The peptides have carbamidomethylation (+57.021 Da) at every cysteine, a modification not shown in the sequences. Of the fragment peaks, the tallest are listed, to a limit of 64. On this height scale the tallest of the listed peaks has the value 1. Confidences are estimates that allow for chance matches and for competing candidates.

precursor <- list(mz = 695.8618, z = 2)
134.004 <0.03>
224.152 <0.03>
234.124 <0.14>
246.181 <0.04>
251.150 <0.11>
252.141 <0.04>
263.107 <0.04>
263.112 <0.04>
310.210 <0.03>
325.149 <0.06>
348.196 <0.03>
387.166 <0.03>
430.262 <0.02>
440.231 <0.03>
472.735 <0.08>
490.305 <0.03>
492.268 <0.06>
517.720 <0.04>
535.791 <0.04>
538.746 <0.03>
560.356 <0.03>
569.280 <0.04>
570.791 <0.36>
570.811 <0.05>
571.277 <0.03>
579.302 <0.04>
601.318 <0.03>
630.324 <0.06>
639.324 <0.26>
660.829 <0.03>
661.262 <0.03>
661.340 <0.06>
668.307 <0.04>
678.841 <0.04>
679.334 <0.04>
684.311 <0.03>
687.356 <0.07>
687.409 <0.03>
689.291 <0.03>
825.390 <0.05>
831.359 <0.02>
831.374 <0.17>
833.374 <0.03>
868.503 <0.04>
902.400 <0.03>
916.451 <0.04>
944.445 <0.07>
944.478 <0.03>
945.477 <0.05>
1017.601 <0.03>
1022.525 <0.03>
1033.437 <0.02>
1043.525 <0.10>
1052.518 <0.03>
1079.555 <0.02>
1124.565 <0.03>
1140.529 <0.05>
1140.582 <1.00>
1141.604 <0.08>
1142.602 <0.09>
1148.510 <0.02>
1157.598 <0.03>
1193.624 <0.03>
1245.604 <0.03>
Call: IHPVIFDEAGHR
Posterior probability: 99%
Close rivals: none
Modifications: none; Elemental formula: C63H95N19O17; Precursor error: -4.5 ppm; Cleavages seen: 10 of 11; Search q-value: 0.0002; Protein: 1-deoxy-D-xylulose-5-phosphate synthase (NEF87_004248, A0ABY6HWR4); Taxon: Candidatus Lokiarchaeum; Residues the ladder does not order: H11-R12
Annotated peaks: 1140.582 is y10, 570.791 is y10^2+, 639.324 is y11^2+, 831.374 is y7, 251.150 is b2, 1043.525 is y9, 472.735 is y8^2+, 687.356 is p-17^2+, 630.324 is y11-18^2+, 569.280 is y5, 310.210 is int(PVI), 684.311 is y6, 440.231 is y4, 1022.525 is b9, 560.356 is b5, 1079.555 is b10

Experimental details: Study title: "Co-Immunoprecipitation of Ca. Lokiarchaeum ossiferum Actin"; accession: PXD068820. The sample was taken from Candidatus Lokiarchaeum ossiferum. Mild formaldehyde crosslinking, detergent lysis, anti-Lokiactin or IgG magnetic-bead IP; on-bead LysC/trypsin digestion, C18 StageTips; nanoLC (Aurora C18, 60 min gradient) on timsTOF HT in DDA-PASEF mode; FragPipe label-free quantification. Conditions of this sample: material: formaldehyde-crosslinked cell lysate; treatment: IgG beads (control); extract: immunoprecipitation, on-bead digest. The sample was digested using trypsin. The data come from timsTOF HT.